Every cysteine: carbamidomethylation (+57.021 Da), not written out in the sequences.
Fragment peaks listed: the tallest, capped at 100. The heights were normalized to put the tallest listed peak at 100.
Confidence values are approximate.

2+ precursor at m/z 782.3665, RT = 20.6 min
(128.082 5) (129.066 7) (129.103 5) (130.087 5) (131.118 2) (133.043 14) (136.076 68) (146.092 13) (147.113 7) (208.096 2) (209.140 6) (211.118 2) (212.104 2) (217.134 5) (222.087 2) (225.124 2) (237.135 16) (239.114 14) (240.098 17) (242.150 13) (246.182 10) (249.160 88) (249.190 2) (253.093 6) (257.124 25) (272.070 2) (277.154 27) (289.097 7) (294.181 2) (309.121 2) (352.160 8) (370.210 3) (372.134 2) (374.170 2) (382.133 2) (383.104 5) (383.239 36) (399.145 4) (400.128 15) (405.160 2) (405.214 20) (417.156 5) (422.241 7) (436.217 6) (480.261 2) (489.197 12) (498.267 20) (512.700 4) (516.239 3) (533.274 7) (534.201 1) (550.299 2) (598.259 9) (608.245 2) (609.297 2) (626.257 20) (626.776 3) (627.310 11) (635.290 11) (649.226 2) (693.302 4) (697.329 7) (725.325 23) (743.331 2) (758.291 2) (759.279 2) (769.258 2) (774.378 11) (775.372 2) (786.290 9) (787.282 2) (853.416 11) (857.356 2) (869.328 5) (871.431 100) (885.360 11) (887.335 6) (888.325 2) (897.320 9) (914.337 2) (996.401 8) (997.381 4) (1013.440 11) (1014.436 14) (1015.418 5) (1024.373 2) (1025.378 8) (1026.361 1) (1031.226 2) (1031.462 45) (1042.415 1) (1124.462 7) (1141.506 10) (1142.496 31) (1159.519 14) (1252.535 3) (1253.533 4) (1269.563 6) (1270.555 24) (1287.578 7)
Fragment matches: 147.113 y1 +K, 246.182 y2 +V, 383.239 y3 +H, 498.267 y4 +D, 627.310 y5 +E, 774.378 y6 +F, 871.431 y7 +P, 436.217 y7^2+, 1031.462 y8 +C, 516.239 y8^2+, 1159.519 y9 +Q, 1287.578 y10 +Q, 277.154 b2 +YL, 405.214 b3 +Q, 533.274 b4 +Q, 693.302 b5 +C, 129.103 y1-H2O, 130.087 y1-NH3, 480.261 y4-H2O, 609.297 y5-H2O, 853.416 y7-H2O, 1014.436 y8-NH3, 1141.506 y9-H2O, 1142.496 y9-NH3, 1269.563 y10-H2O, 1270.555 y10-NH3, 635.290 y10-H2O^2+, 249.160 a2, 209.140 internal-HV-CO, 237.135 internal-HV, 242.150 internal-LQ, 253.093 internal-DH, 257.124 internal-QQ, 289.097 internal-QC, 352.160 internal-DHV, 370.210 internal-LQQ, 374.170 internal-PFE, 382.133 internal-EDH, 405.160 internal-CPF, 417.156 internal-QQC, 489.197 internal-PFED, 534.201 internal-CPFE, 626.257 internal-PFEDH, 725.325 internal-PFEDHV, 133.043 immonium C(cam), 136.076 immonium Y
Peptide matches:
* YLQQCPFEDHVK (0.99)
Modified residues: only the fixed ones
Calculated mass: 1562.7188 Da
Protein's organism: Homo sapiens
Observed mass: 1562.718 Da

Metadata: Origin (species): Homo sapiens. Experimental condition: material: serum; clinical group: HLA-conferred type 1 diabetes risk. Proteolytic enzyme: trypsin. Fragmentation was carried out by HCD, with Q Exactive HF as the instrument.